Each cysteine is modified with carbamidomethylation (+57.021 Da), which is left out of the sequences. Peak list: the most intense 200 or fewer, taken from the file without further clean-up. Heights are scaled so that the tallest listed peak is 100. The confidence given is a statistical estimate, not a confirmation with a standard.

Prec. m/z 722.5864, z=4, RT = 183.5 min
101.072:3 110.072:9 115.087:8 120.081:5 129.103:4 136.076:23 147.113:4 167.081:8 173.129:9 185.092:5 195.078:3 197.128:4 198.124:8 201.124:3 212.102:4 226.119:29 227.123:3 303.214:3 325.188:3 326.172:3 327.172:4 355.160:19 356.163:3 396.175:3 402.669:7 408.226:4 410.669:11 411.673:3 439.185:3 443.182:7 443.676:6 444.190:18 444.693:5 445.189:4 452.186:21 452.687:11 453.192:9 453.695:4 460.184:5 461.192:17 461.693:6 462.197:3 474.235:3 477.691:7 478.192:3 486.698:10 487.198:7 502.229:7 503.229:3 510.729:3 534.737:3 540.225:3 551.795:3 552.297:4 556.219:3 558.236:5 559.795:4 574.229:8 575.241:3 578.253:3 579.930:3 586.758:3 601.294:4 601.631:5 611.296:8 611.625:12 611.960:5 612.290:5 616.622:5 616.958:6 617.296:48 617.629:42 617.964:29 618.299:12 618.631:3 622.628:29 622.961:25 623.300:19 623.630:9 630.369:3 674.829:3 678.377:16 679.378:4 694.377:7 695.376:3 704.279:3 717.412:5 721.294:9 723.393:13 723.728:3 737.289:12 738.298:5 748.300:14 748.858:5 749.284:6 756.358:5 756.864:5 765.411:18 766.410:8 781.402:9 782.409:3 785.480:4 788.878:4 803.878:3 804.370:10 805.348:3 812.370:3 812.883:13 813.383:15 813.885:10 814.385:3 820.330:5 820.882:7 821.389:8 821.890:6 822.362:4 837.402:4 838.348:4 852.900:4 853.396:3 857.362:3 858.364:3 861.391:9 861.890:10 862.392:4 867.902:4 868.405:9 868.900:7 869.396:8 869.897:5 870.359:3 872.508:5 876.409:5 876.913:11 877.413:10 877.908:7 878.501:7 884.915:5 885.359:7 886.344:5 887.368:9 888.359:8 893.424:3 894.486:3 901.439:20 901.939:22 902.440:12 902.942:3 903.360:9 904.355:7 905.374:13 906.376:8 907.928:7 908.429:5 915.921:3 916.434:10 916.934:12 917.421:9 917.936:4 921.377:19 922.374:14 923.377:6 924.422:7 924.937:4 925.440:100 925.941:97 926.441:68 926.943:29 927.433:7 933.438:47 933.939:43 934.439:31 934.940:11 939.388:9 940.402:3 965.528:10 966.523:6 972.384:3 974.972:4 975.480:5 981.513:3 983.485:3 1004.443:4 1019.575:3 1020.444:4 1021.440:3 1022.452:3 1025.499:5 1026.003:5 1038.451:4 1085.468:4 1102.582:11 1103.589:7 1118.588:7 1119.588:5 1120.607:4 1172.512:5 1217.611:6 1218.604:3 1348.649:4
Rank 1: NPM[Oxidation]TNYTTVPQEFMDHSISPFMRK
Confidence: 98%
Modifications: oxidation on M3
Protein match: Sulfotransferase 1A1 (SULT1A1, P50225)
Protein's organism: Homo sapiens
Observed mass: 2886.316 Da
Fragment matches: 101.072 -> imm(Q) | 110.072 -> imm(H) | 120.081 -> imm(F) | 129.103 -> y1-H2O | 136.076 -> imm(Y) | 147.113 -> y1 | 167.081 -> int(SP-H2O) | 173.129 -> int(TV-CO) | 185.092 -> int(SP) | 195.078 -> b2-NH3 | 197.128 -> int(VP) | 198.124 -> int(PQ-CO) | 201.124 -> int(TV) | 212.102 -> b2 | 226.119 -> int(PQ) | 227.123 -> int(PQ)+i | 303.214 -> y2 | 325.188 -> int(VPQ) | 355.160 -> int(PQE) | 356.163 -> int(PQE)+i | 460.184 -> b4 | 502.229 -> int(PQEF) | 503.229 -> int(PQEF)+i | 551.795 -> y9²⁺ | 552.297 -> y9²⁺+i | 556.219 -> b5-H2O | 574.229 -> b5 | 617.296 -> y15³⁺ | 617.629 -> y15³⁺+i | 617.964 -> y15³⁺+2i | 618.299 -> y15³⁺+3i | 674.829 -> y11²⁺ | 678.377 -> y5 | 679.378 -> y5+i | 737.289 -> b6 | 738.298 -> b6+i | 748.300 -> int(PQEFMD) | 765.411 -> y6 | 766.410 -> y6+i | 803.878 -> y13-H2O²⁺ | 804.370 -> y13-NH3²⁺ | 812.883 -> y13²⁺ | 813.383 -> y13²⁺+i | 813.885 -> y13²⁺+2i | 814.385 -> y13²⁺+3i | 820.330 -> b7-H2O | 838.348 -> b7 | 867.902 -> y14-H2O²⁺ | 868.405 -> y14-NH3²⁺ | 868.900 -> y14-NH3²⁺+i | 869.396 -> y14-NH3²⁺+2i | 869.897 -> y14-NH3²⁺+3i | 876.913 -> y14²⁺ | 877.413 -> y14²⁺+i | 877.908 -> y14²⁺+2i | 916.434 -> y15-H2O²⁺ | 916.934 -> y15-NH3²⁺ | 921.377 -> b8-H2O | 922.374 -> b8-H2O+i | 923.377 -> b8-H2O+2i | 925.440 -> y15²⁺ | 925.941 -> y15²⁺+i | 926.441 -> y15²⁺+2i | 926.943 -> y15²⁺+3i | 939.388 -> b8 | 965.528 -> y8 | 966.523 -> y8+i | 974.972 -> y16²⁺ | 975.480 -> y16²⁺+i | 1020.444 -> b9-H2O | 1021.440 -> b9-H2O+i | 1022.452 -> b9-H2O+2i | 1025.499 -> y17²⁺ | 1026.003 -> y17²⁺+i | 1038.451 -> b9 | 1102.582 -> y9 | 1103.589 -> y9+i | 1217.611 -> y10 | 1348.649 -> y11

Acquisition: Sample source (organism): Homo sapiens. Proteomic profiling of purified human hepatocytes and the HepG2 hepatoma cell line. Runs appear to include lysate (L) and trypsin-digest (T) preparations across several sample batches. Experimental condition: method: Q Exactive, LC-MS/MS. Protein cleavage by trypsin. How were the ions fragmented? By HCD.